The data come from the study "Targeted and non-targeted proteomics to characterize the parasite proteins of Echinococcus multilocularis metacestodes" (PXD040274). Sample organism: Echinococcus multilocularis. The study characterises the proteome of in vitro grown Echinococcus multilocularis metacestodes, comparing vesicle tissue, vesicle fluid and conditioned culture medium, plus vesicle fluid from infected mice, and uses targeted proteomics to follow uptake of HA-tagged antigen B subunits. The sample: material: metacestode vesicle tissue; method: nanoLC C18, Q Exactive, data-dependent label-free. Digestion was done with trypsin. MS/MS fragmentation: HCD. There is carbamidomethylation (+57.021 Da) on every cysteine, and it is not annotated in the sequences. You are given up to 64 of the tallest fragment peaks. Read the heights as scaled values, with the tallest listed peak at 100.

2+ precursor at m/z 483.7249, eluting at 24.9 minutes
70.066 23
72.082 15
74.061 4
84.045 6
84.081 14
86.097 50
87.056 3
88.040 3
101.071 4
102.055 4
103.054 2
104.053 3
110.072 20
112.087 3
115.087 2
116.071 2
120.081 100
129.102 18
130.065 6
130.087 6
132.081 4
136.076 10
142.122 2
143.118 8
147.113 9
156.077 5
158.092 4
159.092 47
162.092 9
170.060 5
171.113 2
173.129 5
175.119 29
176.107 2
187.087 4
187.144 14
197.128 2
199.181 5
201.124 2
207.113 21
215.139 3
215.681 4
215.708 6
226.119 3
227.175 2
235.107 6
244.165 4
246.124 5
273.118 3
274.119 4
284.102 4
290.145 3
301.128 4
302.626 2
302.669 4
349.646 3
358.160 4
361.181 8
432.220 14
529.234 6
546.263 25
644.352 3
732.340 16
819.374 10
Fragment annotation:
mz,ion
175.119,y1 +R
290.145,y2 +D
361.181,y3 +A
432.220,y4 +A
546.263,y5 +N
732.340,y6 +W
819.374,y7 +S
235.107,b2 +FS
158.092,y1-NH3
273.118,y2-NH3
529.234,y5-NH3
358.160,y6-NH3^2
207.113,a2
246.124,int SW-CO
274.119,int SW
301.128,int WN
87.056,N immonium
88.040,D immonium
112.087,R-NH3 immonium
120.081,F immonium
159.092,W immonium
Call: FSWNAADR
Confidence in the match: 0.99
Modified residues: none
Chemical formula: C43H59N13O13
Monoisotopic mass: 965.4355 Da
Intensity explained: 51%
Bond coverage: 7 of 7
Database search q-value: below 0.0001
Neutral mass: 965.435 Da